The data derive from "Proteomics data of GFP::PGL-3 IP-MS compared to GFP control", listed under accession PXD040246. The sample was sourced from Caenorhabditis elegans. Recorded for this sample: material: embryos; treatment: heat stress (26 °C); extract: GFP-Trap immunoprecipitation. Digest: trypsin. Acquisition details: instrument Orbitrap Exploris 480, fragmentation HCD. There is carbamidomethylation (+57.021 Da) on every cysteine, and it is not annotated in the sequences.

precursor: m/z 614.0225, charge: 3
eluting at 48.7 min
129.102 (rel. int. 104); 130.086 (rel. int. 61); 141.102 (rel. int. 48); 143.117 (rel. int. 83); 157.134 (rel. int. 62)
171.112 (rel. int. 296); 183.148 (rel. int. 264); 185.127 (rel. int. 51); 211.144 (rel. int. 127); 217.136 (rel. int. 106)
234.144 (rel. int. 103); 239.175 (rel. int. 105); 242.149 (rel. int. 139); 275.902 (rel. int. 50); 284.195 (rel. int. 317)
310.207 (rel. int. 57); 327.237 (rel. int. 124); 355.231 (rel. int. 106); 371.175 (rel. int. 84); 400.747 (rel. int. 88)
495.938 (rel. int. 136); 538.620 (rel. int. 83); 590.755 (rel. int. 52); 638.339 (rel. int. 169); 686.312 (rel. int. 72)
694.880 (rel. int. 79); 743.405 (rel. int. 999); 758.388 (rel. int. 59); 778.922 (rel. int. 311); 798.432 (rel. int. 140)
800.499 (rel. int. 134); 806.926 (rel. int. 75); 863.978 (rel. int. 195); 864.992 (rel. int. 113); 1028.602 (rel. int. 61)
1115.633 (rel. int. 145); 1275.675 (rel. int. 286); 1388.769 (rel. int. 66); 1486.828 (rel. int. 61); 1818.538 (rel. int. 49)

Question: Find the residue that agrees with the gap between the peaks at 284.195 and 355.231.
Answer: The match is alanine (A): gap 71.036, residue mass 71.037.

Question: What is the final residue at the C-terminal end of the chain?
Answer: K = lysine.

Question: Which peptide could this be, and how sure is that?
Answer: IGLAPICSLDSRPLLSK [high]

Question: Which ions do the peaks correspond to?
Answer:
y2	234.144
y7	800.499
y7++	400.747
y9	1028.602
y10	1115.633
y11	1275.675
y11++	638.339
y12	1388.769
y12++	694.880
y13++	743.405
y14++	778.922
y16++	863.978
b2	171.112
b3	284.195
b4	355.231
y1-H2O	129.102
y1-NH3	130.086
a2	143.117
a4	327.237
internal LA-CO	157.134
internal PI-CO	183.148
internal LA	185.127
internal PI	211.144
internal GLA	242.149
internal PIC	371.175
internal PICSLD	686.312

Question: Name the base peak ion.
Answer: The ion y13++ gives the peak at m/z 743.405; it corresponds to the last 13 residues (PICSLDSRPLLSK), charge 2+.

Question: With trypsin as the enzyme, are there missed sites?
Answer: None were missed.

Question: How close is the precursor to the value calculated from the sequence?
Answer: The m/z should be 614.0169 in theory, so the error is +9.2 ppm.

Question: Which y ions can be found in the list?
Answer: y2, y7, y9, y10, y11, y12, y13, y14 and y16.